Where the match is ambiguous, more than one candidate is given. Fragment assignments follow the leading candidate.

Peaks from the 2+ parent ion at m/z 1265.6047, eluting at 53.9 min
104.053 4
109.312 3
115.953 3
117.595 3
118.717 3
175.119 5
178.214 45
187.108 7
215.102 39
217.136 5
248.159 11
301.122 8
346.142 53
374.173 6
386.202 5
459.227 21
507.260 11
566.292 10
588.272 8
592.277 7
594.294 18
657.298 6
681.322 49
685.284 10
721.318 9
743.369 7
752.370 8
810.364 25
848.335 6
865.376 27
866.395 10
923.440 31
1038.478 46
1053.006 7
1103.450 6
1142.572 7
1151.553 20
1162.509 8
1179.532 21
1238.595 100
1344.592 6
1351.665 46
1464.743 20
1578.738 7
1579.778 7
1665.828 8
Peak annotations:
- 248.159: y2 +TK
- 507.260: y4 +C[Carbamidomethyl]V
- 594.294: y5 +S
- 681.322: y6 +S
- 810.364: y7 +E
- 923.440: y8 +L
- 1038.478: y9 +D
- 1151.553: y10 +L
- 1238.595: y11 +S
- 1351.665: y12 +I
- 1464.743: y13 +L
- 1665.828: y15 +SN
- 215.102: b2 +DV
- 346.142: b3 +M
- 459.227: b4 +L
- 588.272: b5 +E
- 865.376: b7 +NY
- 1179.532: b10 +SNL
- 685.284: b6-NH3
- 848.335: b7-NH3
- 1162.509: b10-NH3
- 187.108: a2
- 374.173: internal-MLE
- 104.053: imm. M
Potential peptides:
  DVMLENYSNLISLDLESSC[Carbamidomethyl]VTK, high
Mods: carbamidomethylation on C19
Formula: C107H176N26O40S2
Precursor mass error: -1.2 ppm
Matched intensity: 77%
Bond coverage: 16 of 21
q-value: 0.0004
Precursor neutral mass: 2529.195 Da

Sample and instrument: Recorded for this sample: run type: standard; material: synthetic tryptic peptide pool. Instrument: Orbitrap Fusion ETD, HCD. The peptides are synthetic standards.